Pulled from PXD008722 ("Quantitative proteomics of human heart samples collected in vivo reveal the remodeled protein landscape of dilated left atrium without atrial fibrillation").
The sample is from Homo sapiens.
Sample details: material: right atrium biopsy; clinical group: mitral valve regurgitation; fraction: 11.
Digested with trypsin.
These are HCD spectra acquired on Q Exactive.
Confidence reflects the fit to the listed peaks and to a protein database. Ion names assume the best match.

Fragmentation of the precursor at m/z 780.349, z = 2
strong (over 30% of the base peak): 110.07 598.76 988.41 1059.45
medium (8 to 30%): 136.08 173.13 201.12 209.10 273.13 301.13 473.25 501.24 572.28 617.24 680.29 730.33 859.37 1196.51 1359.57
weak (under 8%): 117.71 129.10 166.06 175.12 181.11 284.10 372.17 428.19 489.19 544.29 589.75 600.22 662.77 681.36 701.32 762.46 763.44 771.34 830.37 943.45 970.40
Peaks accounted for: 175.12 (y1); 489.19 (y4); 617.24 (y5); 730.33 (y6); 859.37 (y7); 988.41 (y8); 1059.45 (y9); 1196.51 (y10); 598.76 (y10++); 1359.57 (y11); 680.29 (y11++); 201.12 (b2); 501.24 (b4); 572.28 (b5); 701.32 (b6); 830.37 (b7); 943.45 (b8); 600.22 (y5-NH3); 970.40 (y8-H2O); 589.75 (y10-H2O++); 173.13 (a2); 473.25 (a4); 544.29 (a5); 771.34 (precursor-H2O++); 181.11 (internal HA-CO); 209.10 (internal HA); 273.13 (internal YH-CO); 301.13 (internal YH); 372.17 (internal YHA); 110.07 (imm H); 136.08 (imm Y)
Sequence: TVYHAEEIQC[Carbamidomethyl]N[Ammonia-loss]GR
Match confidence: moderate
Close rivals: n/a
Measured neutral mass: 1558.683 Da